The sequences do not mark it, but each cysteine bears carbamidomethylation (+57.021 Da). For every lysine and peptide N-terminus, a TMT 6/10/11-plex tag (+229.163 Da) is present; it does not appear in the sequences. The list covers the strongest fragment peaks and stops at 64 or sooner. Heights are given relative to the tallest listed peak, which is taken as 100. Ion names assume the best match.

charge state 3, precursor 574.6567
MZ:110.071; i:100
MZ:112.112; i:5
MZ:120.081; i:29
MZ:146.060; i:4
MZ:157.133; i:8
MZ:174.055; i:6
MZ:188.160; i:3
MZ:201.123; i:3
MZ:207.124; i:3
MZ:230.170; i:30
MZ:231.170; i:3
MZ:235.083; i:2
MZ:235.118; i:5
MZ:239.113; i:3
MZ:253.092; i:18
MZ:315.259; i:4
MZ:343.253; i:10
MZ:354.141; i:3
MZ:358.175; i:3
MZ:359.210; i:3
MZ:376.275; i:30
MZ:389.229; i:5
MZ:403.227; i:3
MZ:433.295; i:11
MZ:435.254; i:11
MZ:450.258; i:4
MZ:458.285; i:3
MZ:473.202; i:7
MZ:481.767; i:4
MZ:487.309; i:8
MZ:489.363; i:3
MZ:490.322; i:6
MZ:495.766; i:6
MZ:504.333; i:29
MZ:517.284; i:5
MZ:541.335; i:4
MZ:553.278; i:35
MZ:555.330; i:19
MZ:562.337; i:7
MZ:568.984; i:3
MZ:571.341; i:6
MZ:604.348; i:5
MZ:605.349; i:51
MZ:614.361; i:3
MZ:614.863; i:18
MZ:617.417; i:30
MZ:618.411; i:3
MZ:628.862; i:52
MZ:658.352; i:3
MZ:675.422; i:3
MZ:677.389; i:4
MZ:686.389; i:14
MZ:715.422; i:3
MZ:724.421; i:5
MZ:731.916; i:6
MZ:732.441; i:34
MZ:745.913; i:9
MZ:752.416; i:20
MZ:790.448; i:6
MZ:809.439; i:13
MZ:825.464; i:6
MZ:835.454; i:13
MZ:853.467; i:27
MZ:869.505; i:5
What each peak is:
376.275  y1
504.333  y2
617.417  y3
732.441  y4
869.505  y5
435.254  y5++
343.253  b1
490.322  b2
605.349  b3
752.416  b4
853.467  b5
495.766  b6++
553.278  b7++
487.309  y2-NH3
715.422  y4-NH3
835.454  b5-H2O
315.259  a1
724.421  a4
825.464  a5
568.984  prec-NH3+++
239.113  TH internal
253.092  HD internal
354.141  THD internal
110.071  immonium H
120.081  immonium F
230.170  tag ion
Match: LFDFTHDLQK, 99%
Modifications: only the fixed ones; Chemical formula: C75[13C]8H126N16[15N]2O21; Calculated monoisotopic mass: 1720.9554 Da; Mass error: -4.1 ppm; Explained intensity: 66%

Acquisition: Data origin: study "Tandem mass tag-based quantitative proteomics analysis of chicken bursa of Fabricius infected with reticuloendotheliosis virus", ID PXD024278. The specimen is from Gallus gallus. The sample: strain: specific-pathogen-free chicken; material: bursa of Fabricius; fraction: 5. The protease used was trypsin. MS instrument: Q Exactive Plus | fragmentation: HCD.